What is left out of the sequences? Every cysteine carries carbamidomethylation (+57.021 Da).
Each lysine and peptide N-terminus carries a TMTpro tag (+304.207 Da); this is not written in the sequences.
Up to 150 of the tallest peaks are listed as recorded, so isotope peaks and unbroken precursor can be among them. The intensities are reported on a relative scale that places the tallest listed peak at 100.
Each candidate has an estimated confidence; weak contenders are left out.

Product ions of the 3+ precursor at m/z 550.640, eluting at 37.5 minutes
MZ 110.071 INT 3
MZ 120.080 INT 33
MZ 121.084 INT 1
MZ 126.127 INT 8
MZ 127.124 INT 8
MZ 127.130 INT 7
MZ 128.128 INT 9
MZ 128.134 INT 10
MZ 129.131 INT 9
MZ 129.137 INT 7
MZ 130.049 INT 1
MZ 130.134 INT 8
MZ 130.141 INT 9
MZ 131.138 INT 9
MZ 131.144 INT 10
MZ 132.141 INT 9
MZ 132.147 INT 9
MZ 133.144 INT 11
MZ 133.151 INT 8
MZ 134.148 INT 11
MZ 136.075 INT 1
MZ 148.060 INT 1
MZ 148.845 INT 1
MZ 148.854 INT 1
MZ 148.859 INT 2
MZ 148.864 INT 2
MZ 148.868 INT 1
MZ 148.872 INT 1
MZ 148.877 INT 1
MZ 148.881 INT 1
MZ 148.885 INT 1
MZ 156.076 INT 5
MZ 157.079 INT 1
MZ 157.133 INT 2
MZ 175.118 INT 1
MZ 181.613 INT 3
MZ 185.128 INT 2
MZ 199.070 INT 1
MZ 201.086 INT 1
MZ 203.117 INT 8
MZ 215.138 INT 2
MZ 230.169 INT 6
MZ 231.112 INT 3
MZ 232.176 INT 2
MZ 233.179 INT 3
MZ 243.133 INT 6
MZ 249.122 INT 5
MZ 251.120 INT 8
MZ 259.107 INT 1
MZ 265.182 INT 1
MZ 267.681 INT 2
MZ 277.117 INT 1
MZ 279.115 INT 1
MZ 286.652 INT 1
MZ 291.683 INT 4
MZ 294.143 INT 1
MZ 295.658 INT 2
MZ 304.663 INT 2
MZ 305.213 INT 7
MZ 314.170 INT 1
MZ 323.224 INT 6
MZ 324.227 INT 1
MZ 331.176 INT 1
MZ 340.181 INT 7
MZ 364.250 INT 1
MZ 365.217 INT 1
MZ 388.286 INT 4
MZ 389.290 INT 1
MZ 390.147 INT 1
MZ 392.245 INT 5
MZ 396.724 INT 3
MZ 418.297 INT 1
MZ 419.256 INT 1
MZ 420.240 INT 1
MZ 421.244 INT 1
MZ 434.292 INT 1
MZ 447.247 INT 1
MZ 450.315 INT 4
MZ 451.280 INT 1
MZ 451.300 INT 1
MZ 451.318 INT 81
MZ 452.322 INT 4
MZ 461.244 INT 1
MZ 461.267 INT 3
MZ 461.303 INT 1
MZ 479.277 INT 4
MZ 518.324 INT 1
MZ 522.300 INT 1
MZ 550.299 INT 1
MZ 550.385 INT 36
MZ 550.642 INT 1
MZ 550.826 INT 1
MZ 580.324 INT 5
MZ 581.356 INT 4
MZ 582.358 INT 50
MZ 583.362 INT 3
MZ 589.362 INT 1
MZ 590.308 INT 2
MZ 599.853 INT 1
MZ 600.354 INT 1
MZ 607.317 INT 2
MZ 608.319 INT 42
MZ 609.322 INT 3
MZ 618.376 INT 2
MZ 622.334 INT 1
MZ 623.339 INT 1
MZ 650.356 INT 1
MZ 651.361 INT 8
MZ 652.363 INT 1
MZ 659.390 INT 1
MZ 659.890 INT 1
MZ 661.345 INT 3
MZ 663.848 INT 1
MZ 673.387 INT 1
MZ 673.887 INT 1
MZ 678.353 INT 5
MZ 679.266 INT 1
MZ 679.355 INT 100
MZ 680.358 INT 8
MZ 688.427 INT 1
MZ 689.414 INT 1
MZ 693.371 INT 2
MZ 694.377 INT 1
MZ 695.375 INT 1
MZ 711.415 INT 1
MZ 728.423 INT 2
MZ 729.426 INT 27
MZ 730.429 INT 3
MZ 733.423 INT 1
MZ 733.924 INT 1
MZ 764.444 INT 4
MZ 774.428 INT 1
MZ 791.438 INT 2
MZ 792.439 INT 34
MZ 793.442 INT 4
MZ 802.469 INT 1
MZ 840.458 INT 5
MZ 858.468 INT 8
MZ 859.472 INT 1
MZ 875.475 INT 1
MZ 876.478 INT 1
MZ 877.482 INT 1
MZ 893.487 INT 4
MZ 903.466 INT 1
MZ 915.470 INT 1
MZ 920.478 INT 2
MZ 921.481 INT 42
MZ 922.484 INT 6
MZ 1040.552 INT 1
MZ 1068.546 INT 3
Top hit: SSEALEFMK (prob. 0.99)
Calculated monoisotopic mass: 1648.8991 Da; Bond coverage: 8 of 8; Protein: BSD domain-containing protein 1 (BSDC1, Q9NW68); Protein positions: 25-33; Neutral mass: 1648.898 Da; Residues the ladder does not order: none
Assigned peaks: y(1) +K (451.318), y(2) +M (582.358), y(2)(2+) (291.683), y(3) +F (729.426), y(3)(2+) (365.217), y(4) +E (858.468), b(1) +S (392.245), b(2) +S (479.277), b(3) +E (608.319), b(4) +A (679.355), b(5) +L (792.439), b(6) +E (921.481), b(7) +F (1068.546), y(1)-NH3 (434.292), y(3)-H2O (711.415), y(4)-H2O (840.458), b(2)-H2O (461.267), b(3)-H2O (590.308), b(4)-H2O (661.345), b(5)-H2O (774.428), b(6)-H2O (903.466), a(1) (364.250), a(2) (451.280), a(3) (580.324), a(4) (651.361), a(5) (764.444), a(6) (893.487), a(7) (1040.552), precursor(3+) (550.642), internal AL-CO (157.133), internal AL (185.128), internal EA (201.086), internal LE-CO (215.138), internal LE (243.133), internal EF-CO (249.122), internal FM-CO (251.120), internal EF-H2O (259.107), internal EF (277.117), internal FM (279.115), internal EAL (314.170), F immonium (120.080), cleaved tag (305.213), tag reporter (126.127), tag reporter (127.124), tag reporter (127.130), tag reporter (128.128), tag reporter (128.134), tag reporter (129.131), tag reporter (129.137), tag reporter (130.134), tag reporter (130.141), tag reporter (131.138), tag reporter (131.144), tag reporter (132.141), tag reporter (132.147), tag reporter (133.144), tag reporter (133.151), tag reporter (134.148), F immonium M+1 (121.084), y(1) M+1 (452.322), y(2) M+1 (583.362), b(3) M+1 (609.322), a(4) M+1 (652.363), b(4) M+1 (680.358), y(3) M+1 (730.429), b(5) M+1 (793.442), y(4) M+1 (859.472), b(6) M+1 (922.484)

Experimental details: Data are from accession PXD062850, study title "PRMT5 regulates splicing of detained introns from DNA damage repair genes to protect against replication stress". The sample was sourced from Homo sapiens. The study asks why Merkel cell carcinoma cells are sensitive to PRMT5 inhibition. Cells were treated with a PRMT5 inhibitor for 4, 8 or 12 days and profiled by multiplexed TMT proteomics, alongside CRISPR screening and transcriptome analysis of detained intron splicing. Experimental condition: material: Merkel cell carcinoma cells. Proteolysis: trypsin. Acquisition: HCD on Orbitrap Eclipse.